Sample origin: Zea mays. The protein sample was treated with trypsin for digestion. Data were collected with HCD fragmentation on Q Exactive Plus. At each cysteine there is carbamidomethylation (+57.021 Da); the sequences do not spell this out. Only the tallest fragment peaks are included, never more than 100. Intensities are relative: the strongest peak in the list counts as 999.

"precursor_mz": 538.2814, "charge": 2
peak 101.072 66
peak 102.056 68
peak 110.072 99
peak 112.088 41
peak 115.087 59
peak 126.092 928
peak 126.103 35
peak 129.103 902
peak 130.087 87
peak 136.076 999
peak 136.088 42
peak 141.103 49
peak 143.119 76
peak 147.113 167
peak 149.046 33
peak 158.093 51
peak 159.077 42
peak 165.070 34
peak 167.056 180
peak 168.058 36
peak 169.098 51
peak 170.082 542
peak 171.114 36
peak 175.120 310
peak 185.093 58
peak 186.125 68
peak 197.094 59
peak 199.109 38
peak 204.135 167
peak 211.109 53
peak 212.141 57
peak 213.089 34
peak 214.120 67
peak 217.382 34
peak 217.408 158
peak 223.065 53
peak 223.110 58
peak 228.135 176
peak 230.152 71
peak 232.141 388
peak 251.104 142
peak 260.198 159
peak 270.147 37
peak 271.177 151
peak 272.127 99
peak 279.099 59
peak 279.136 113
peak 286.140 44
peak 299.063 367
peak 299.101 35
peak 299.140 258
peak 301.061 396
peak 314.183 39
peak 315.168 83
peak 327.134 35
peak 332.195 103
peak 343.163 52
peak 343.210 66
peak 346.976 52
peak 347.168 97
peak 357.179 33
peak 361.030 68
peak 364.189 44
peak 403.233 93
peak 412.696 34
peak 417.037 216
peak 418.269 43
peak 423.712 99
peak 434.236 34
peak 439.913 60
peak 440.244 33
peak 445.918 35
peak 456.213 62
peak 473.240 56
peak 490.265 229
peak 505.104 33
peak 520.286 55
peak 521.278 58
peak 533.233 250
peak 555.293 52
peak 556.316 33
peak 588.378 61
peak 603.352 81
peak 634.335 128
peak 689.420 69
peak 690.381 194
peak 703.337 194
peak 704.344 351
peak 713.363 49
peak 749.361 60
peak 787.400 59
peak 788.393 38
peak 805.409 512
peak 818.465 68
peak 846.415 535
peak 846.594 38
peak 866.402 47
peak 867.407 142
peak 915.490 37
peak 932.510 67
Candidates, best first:
1. TKPDNFTPR	90%
Theoretical neutral mass: 1074.5458 Da | Mass error: +2.3 ppm | Explained intensity: 12% | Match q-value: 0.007 | Precursor neutral mass: 1074.548 Da
Matched peaks: 175.12 y1 | 520.29 y4 | 634.34 y5 | 749.36 y6 | 846.42 y7 | 423.71 y7²⁺ | 230.15 b2 | 703.34 b6 | 158.09 y1-NH3 | 212.14 b2-H2O | 112.09 R-NH3 immonium